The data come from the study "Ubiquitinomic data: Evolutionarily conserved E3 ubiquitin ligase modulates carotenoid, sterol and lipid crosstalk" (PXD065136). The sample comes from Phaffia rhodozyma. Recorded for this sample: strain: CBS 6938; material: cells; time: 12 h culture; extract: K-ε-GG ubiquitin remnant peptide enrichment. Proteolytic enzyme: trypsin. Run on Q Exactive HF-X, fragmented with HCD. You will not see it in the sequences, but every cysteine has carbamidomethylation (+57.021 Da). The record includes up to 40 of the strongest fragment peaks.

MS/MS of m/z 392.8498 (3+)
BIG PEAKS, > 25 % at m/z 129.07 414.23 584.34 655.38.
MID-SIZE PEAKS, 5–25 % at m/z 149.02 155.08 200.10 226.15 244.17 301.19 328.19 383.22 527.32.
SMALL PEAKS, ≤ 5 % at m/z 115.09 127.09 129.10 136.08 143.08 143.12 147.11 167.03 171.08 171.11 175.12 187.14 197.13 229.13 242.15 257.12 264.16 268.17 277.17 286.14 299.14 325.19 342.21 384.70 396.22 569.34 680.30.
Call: GLYYCHAHR
Probability: 60%
Other possibilities: n/a
Measured neutral mass: 1175.528 Da
Assignments:
- y1, 175.12
- y3, 383.22
- y5, 680.30
- b2, 171.11
- a2, 143.12
- immonium Y, 136.08